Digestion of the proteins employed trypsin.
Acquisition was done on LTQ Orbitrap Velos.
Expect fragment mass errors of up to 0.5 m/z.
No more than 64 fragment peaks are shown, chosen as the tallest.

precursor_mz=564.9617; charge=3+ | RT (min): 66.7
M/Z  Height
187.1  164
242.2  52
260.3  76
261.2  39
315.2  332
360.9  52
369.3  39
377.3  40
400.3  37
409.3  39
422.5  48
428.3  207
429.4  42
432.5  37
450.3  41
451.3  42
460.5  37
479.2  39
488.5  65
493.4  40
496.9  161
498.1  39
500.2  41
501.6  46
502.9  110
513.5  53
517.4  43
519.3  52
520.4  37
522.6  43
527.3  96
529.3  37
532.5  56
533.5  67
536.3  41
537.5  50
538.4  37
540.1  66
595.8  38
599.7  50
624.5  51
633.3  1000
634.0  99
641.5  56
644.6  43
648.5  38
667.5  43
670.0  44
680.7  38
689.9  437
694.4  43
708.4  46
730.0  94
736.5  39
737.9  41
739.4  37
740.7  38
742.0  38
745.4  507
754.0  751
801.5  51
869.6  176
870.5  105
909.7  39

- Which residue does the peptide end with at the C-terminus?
  Lysine (K)

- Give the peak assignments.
    633.3 y12^2
  754.0 y14^2
  745.4 b14^2
  689.9 y13^2
  315.2 b3
  428.3 b4
  187.1 b2
  502.9 y14^3
  527.3 y10^2

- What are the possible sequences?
  * SVQLPDGGWGLHIEGK: confident, 99%